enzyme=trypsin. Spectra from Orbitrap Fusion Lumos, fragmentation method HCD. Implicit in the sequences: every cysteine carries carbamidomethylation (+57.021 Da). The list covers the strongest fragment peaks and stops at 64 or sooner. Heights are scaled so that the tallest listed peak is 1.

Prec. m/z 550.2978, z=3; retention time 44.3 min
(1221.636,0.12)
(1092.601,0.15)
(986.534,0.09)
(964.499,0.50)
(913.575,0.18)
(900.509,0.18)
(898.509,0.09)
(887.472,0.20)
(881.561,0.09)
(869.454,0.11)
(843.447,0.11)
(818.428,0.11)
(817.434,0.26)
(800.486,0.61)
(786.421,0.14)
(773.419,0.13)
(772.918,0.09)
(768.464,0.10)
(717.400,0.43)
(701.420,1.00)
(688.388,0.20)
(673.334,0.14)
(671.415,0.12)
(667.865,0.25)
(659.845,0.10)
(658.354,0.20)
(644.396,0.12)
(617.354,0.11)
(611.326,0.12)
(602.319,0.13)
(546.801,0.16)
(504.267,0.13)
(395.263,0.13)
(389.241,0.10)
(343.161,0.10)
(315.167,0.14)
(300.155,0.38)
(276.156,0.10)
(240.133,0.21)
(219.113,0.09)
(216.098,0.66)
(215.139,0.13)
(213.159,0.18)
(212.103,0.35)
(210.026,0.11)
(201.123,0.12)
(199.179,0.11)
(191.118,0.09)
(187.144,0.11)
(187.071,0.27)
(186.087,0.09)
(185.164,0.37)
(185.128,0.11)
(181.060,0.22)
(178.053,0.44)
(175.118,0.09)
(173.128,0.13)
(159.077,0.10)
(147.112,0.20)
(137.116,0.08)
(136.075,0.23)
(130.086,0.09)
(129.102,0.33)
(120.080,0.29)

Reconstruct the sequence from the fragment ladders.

Precursor: m/z 550.2978; charge: 3+; neutral mass: 1647.872 Da.

y ions, from the C-terminus, starting at water plus a proton (19.018):
y1 147.112: +128.094 = K
y2 276.156: +129.044 = E
y3 389.241: +113.085 = L/I
y4 504.267: +115.026 = D
y5 617.354: +113.087 = L/I
y6 688.388: +71.034 = A
y7 817.434: +129.046 = E
y8 964.499: +147.065 = F
y9 1092.601: +128.102 = K
y10 1221.636: +129.035 = E
Last y ion to MH+: 427.24 = a gap, not read here

Starting from a proton (1.007), the b series reads from the N-terminus:
b2 216.098: +215.091 = a gap (could be N + T, or Q + S, in either order)
b3 315.167: +99.069 = V

The complement of y 1221.636 lies 113.08 from b 315.167: L/I

These singly charged ions give only part of the sequence: <215.091>VLEKFEALDLEK. Leu and Ile weigh the same, so both are written L.

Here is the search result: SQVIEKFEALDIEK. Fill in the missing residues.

- SQ: calculated 215.091, observed 215.091
Calculated mass 1647.872 Da; observed 1647.872 Da.

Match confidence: very strong, 99%
Annotation:
mz,ion
120.080,imm F
129.102,y1-18
130.086,y1-17
147.112,y1
216.098,b2
276.156,y2
300.155,int. ALD
315.167,b3
389.241,y3
504.267,y4
546.801,y9^2
602.319,y10-18^2
611.326,y10^2
617.354,y5
667.865,y11^2
688.388,y6
717.400,y12^2
772.918,y13-17^2
773.419,y13-17^2 13C
817.434,y7
964.499,y8
1092.601,y9
1221.636,y10